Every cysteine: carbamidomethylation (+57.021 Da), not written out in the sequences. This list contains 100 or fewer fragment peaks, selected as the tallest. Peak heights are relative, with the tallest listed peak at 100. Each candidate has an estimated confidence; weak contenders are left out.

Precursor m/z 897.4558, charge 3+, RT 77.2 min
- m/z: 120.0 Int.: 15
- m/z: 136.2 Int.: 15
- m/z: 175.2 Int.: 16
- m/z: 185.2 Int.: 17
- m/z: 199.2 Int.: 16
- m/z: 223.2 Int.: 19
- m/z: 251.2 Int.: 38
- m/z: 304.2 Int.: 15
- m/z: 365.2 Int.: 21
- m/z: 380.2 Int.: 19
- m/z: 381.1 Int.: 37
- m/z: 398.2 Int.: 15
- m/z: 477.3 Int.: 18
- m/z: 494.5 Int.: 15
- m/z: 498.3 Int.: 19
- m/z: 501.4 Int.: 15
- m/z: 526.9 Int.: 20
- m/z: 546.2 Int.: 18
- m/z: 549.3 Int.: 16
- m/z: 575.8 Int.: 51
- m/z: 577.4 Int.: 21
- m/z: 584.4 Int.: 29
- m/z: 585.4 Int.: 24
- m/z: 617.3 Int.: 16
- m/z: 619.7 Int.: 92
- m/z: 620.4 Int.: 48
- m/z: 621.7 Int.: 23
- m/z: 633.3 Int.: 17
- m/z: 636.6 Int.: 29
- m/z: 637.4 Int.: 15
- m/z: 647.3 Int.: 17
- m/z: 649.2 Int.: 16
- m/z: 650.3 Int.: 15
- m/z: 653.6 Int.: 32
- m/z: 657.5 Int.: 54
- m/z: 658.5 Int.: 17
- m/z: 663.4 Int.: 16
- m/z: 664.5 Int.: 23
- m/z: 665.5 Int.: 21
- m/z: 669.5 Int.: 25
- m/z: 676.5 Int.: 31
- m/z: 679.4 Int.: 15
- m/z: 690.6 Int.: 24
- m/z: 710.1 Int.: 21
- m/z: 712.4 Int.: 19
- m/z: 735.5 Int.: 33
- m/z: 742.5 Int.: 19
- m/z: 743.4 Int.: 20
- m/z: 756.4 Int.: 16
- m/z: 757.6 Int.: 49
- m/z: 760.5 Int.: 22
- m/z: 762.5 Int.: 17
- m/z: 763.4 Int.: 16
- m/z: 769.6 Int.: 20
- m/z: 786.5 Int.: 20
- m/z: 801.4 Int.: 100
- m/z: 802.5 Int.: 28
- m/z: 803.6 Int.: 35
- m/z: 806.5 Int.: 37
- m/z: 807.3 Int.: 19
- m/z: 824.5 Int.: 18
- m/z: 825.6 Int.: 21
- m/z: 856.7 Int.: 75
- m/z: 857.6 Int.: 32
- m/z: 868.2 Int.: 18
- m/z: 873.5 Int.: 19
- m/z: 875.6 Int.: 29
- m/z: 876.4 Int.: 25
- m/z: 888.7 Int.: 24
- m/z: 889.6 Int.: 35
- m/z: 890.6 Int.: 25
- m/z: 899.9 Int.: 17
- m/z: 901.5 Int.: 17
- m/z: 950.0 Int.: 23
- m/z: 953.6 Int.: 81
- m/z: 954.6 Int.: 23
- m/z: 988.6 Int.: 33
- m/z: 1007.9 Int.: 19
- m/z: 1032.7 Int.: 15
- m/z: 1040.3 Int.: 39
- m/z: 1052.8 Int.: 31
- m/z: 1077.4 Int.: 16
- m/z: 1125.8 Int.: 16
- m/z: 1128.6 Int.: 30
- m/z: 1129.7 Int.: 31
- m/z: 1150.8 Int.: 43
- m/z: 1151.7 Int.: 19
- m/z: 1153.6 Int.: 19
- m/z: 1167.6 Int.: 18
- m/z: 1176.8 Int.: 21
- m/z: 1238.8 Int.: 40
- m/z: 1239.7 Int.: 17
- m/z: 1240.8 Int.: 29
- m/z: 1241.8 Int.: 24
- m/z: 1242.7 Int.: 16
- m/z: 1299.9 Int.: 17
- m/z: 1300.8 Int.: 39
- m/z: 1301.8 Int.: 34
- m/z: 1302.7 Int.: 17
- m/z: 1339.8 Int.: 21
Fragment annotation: 175.2 is y1; 577.4 is y5; 664.5 is y6; 735.5 is y7; 806.5 is y8; 953.6 is y9; 1052.8 is y10; 1153.6 is y11; 1240.8 is y12; 1339.8 is y13; 762.5 is y15++; 251.2 is b2; 365.2 is b3; 549.3 is b5; 824.5 is b7; 1167.6 is b10; 584.4 is b10++; 1238.8 is b11; 676.5 is b12++; 769.6 is b14++; 679.4 is b6-NH3; 223.2 is a2; 120.0 is imm F; 807.3 is y8 iso1; 954.6 is y9 iso1; 1239.7 is b11 iso1; 1241.8 is y12 iso1
Ranked matches: {"IHNPSFQQTNALVSTVM(ox)AASTSTLR": "very high, 99%"}
Modified residues: oxidation on M17
Elemental formula: C114H188N34O39S
Precursor error: -1.4 ppm
Matched intensity: 26%
Observed mass: 2689.346 Da
Residues the ladder does not order: I1-H2, P4-S5, F6-Q7, Q8-N10, T21-L24

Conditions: Sample origin: Toxoplasma gondii. The enzyme used for digestion was trypsin. Spectra from Orbitrap Eclipse. Fragment m/z values are accurate only to about 0.5.